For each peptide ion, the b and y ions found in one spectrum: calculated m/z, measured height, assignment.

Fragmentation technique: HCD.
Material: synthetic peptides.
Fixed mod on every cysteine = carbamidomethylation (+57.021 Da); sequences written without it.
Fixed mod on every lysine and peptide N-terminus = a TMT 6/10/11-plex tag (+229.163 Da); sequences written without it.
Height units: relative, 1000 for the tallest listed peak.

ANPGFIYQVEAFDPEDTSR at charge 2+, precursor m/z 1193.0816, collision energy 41
<pre>
[175.12, 140] "y1"
[262.15, 50] "y2"
[301.21, 290] "b1"
[363.20, 420] "y3"
[415.25, 360] "b2"
[478.23, 130] "y4"
[512.30, 40] "b3"
[569.32, 160] "b4"
[607.27, 10] "y5"
[704.32, 1000] "y6"
[716.39, 220] "b5"
[829.48, 100] "b6"
[992.54, 40] "b7"
[1037.45, 20] "y9"
[1120.60, 30] "b8"
[1166.50, 10] "y10"
</pre>

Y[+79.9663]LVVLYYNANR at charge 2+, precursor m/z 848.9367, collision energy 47
<pre>
[175.12, 660] "y1"
[289.16, 100] "y2"
[360.20, 150] "y3"
[473.20, 1000] "b1"
[474.24, 20] "y4"
[586.28, 650] "b2"
[637.31, 60] "y5"
[685.35, 860] "b3"
[784.42, 680] "b4"
[800.37, 80] "y6"
[897.50, 260] "b5"
[913.45, 60] "y7"
[1012.52, 60] "y8"
[1224.67, 30] "y10"
</pre>

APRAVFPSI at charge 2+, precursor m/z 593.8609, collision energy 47
<pre>
[132.10, 80] "y1"
[219.13, 364] "y2"
[301.21, 1000] "b1"
[313.20, 273] "b4^2"
[316.19, 500] "y3"
[362.74, 216] "b5^2"
[398.26, 34] "b2"
[436.27, 125] "b6^2"
[463.26, 80] "y4"
[484.80, 68] "b7^2"
[528.31, 45] "b8^2"
[554.36, 57] "b3"
[625.40, 91] "b4"
[724.47, 102] "b5"
[871.54, 45] "b6"
[886.51, 91] "y8"
</pre>

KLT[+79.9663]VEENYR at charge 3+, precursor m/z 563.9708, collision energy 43
<pre>
[175.12, 1000] "y1"
[294.22, 890] "b1^2"
[338.18, 220] "y2"
[350.76, 330] "b2^2"
[452.23, 490] "y3"
[555.32, 20] "b5^2"
[581.27, 410] "y4"
[587.43, 150] "b1"
[700.51, 50] "b2"
[809.38, 250] "y6"
</pre>

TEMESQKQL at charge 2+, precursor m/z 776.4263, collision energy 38
<pre>
[331.22, 610] "b1"
[460.26, 1000] "b2"
[591.30, 520] "b3"
[617.42, 610] "y3"
[646.85, 940] "b7^2"
[710.88, 810] "b8^2"
[720.34, 1000] "b4"
[745.48, 160] "y4"
[807.38, 410] "b5"
[832.51, 620] "y5"
[935.43, 520] "b6"
[961.55, 300] "y6"
[1092.59, 390] "y7"
[1221.63, 270] "y8"
</pre>

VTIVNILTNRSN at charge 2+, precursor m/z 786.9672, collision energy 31
<pre>
[133.06, 30] "y1"
[329.24, 1000] "b1"
[376.19, 50] "y3"
[430.29, 440] "b2"
[490.24, 60] "y4"
[543.37, 450] "b3"
[591.28, 160] "y5"
[642.44, 390] "b4"
[677.42, 590] "b10^2"
[704.37, 230] "y6"
[720.94, 480] "b11^2"
[756.48, 460] "b5"
[817.45, 130] "y7"
[869.57, 330] "b6"
[931.50, 290] "y8"
[982.65, 250] "b7"
[1030.56, 290] "y9"
[1083.70, 70] "b8"
[1143.65, 140] "y10"
[1197.74, 30] "b9"
[1244.70, 490] "y11"
</pre>

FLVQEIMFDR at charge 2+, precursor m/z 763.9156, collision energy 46
<pre>
[175.12, 1000] "y1"
[290.15, 80] "y2"
[377.24, 850] "b1"
[437.21, 70] "y3"
[490.32, 710] "b2"
[568.25, 90] "y4"
[589.39, 520] "b3"
[681.34, 160] "y5"
[717.45, 370] "b4"
[810.38, 40] "y6"
[846.49, 350] "b5"
[938.44, 40] "y7"
[959.58, 40] "b6"
[1037.51, 50] "y8"
[1150.59, 40] "y9"
</pre>

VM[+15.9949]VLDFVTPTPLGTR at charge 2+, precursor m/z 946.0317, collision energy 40
<pre>
[175.12, 480] "y1"
[276.17, 60] "y2"
[329.24, 1000] "b1"
[333.19, 120] "y3"
[446.27, 20] "y4"
[476.27, 250] "b2"
[543.32, 330] "y5"
[575.34, 120] "b3"
[644.37, 50] "y6"
[688.43, 60] "b4"
[741.43, 510] "y7"
[803.45, 250] "b5"
[842.47, 200] "y8"
[941.54, 180] "y9"
[950.52, 120] "b6"
[1049.59, 60] "b7"
[1088.61, 950] "y10"
[1150.64, 30] "b8"
[1203.64, 230] "y11"
[1316.72, 200] "y12"
[1348.74, 30] "b10"
[1415.79, 120] "y13"
</pre>

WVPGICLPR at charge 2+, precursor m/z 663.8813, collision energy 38
<pre>
[175.12, 110] "y1"
[272.17, 210] "y2"
[385.26, 60] "y3"
[406.73, 40] "y7^2"
[416.25, 1000] "b1"
[515.32, 740] "b2"
[545.29, 40] "y4"
[658.37, 20] "y5"
[669.39, 160] "b4"
[715.39, 60] "y6"
[782.48, 170] "b5"
[812.44, 870] "y7"
[911.51, 270] "y8"
[942.51, 120] "b6"
[1055.59, 50] "b7"
</pre>

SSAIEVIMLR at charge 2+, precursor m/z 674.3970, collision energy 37
<pre>
[175.12, 1000] "y1"
[288.20, 110] "y2"
[317.20, 210] "b1"
[404.23, 90] "b2"
[419.24, 60] "y3"
[475.27, 250] "b3"
[532.33, 40] "y4"
[588.36, 250] "b4"
[631.40, 260] "y5"
[717.40, 830] "b5"
[760.44, 120] "y6"
[816.47, 700] "b6"
[873.52, 130] "y7"
[929.55, 440] "b7"
[944.56, 140] "y8"
[1031.59, 190] "y9"
[1060.59, 180] "b8"
</pre>

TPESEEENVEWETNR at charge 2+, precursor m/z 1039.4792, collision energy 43
<pre>
[175.12, 640] "y1"
[289.16, 200] "y2"
[331.22, 1000] "b1"
[390.21, 470] "y3"
[519.25, 140] "y4"
[557.31, 240] "b3"
[644.35, 120] "b4"
[705.33, 500] "y5"
[773.39, 200] "b5"
[834.37, 100] "y6"
[902.43, 170] "b6"
[933.44, 70] "y7"
[1031.47, 130] "b7"
[1047.49, 120] "y8"
[1145.52, 180] "b8"
[1176.53, 90] "y9"
[1244.58, 40] "b9"
[1305.57, 60] "y10"
[1373.63, 40] "b10"
[1521.65, 60] "y12"
[1747.74, 60] "y14"
</pre>